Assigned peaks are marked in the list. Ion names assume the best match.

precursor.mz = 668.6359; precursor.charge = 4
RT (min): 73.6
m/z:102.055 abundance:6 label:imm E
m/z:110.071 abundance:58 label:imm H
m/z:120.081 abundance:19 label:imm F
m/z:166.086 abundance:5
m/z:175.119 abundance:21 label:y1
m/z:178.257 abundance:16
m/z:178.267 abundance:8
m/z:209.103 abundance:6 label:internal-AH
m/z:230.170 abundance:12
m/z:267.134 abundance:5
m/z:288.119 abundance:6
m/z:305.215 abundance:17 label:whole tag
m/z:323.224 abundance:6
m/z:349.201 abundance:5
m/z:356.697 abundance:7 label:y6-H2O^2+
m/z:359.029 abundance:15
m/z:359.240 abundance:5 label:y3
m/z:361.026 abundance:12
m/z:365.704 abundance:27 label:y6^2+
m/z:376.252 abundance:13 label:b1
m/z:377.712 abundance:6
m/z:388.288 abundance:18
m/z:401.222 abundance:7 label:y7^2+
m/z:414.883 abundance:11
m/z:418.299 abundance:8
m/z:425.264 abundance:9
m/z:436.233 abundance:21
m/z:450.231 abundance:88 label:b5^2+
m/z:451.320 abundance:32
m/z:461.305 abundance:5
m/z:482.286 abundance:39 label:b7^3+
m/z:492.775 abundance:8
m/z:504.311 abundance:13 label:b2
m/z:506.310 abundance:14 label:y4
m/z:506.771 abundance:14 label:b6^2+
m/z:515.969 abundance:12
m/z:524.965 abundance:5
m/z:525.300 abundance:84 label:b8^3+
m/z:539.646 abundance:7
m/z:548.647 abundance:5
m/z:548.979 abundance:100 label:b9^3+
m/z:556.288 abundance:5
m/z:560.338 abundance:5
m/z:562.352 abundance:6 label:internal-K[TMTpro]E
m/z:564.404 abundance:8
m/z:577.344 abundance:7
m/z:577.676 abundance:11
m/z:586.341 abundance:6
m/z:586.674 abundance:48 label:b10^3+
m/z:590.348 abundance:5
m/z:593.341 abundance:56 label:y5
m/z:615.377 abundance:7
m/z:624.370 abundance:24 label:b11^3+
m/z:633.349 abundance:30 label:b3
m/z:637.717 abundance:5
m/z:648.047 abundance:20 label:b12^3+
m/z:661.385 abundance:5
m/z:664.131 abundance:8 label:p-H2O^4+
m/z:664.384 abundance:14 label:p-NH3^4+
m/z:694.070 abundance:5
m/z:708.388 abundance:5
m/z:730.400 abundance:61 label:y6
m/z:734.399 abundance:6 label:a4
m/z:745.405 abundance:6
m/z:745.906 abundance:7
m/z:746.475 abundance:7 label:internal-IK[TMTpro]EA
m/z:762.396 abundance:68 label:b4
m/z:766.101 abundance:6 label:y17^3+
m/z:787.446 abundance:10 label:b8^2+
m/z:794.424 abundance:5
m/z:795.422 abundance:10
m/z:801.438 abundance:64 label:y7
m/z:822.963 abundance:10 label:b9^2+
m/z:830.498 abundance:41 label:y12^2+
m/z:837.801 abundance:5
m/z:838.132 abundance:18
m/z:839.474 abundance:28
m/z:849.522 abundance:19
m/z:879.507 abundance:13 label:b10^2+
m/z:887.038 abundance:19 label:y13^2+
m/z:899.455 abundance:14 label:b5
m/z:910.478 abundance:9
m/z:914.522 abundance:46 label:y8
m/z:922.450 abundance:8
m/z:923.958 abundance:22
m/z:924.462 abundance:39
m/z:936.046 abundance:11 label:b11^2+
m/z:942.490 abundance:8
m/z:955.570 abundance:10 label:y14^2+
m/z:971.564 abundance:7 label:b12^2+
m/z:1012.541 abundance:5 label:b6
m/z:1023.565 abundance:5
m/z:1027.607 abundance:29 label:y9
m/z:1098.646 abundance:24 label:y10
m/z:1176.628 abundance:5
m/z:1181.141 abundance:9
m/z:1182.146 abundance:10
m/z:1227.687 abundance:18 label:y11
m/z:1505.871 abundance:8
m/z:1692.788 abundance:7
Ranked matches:
1. [TMTpro]-AQEEHIK[TMTpro]EALLAHSFLAR: 0.99
Formula: C108[13C]14H197N29[15N]4O33; Calculated monoisotopic mass: 2670.5103 Da; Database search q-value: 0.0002; From protein: Transmembrane protein 143 (Tmem143, Q8VD26); Observed mass: 2670.514 Da; Order not fixed by the main ion series: L16-A17

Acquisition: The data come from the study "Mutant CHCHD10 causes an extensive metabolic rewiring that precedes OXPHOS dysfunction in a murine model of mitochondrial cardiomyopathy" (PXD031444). Sampled organism(s): Mus musculus. Experimental condition: material: heart. The enzyme used for digestion was trypsin. Spectra were recorded on Orbitrap Fusion Lumos using HCD fragmentation.